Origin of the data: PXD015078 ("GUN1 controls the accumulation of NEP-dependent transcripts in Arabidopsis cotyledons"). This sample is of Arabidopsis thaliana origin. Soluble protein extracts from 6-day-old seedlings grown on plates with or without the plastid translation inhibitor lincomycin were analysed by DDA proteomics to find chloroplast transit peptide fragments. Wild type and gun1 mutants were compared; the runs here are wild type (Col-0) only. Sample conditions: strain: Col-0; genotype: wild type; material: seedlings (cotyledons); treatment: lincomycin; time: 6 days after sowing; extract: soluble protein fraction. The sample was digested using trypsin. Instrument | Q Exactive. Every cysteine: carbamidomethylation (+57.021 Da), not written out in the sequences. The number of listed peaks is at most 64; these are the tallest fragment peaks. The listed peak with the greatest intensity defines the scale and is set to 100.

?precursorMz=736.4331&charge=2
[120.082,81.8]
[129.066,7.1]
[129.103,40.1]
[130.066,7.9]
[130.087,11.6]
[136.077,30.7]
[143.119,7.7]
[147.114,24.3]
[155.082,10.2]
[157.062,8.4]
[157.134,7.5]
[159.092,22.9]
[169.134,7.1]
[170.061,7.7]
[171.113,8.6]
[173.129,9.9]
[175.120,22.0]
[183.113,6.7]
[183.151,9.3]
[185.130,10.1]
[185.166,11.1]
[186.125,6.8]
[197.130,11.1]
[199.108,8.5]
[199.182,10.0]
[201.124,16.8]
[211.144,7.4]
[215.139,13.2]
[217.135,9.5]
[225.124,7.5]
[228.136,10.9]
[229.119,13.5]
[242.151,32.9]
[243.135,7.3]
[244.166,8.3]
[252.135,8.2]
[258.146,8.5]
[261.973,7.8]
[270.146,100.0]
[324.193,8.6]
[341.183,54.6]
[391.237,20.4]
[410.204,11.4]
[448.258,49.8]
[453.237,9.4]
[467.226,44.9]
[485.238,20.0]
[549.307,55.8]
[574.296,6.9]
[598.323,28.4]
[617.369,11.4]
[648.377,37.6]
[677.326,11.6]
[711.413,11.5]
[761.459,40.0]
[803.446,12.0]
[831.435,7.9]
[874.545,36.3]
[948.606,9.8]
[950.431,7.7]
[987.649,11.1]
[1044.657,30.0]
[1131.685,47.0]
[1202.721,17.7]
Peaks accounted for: 270.146 b2+, 120.082 Imm-F, 549.307 y5+, 341.183 b3+, 448.258 y4+, 1131.685 y11+, 467.226 b5-H2O+, 129.103 y1-H2O+, 761.459 y7+, 648.377 y6+, 874.545 y8+, 242.151 a2+, 1044.657 y10+, 598.323 b6+, 147.114 y1+, 391.237 y3+, 485.238 b5+, 1202.721 y12+, 201.124 int(VT), 130.087 y1-NH3+, 711.413 b7+, 410.204 b4-H2O+, 155.082 int(GP), 185.130 int(LA), 173.129 int(VT-CO), 171.113 int(GL), 258.146 int(SGL), 157.062 b1+, 252.135 b2-H2O+, 143.119 int(GL-CO), 157.134 int(LA-CO), 129.066 a1+, 183.113 int(VT-H2O)
Possible identities:
#1 [+27.9949]-QLASGLLLVTGPFK | 90%
Backbone bonds with an ion: 12 of 13; Neutral mass: 1470.852 Da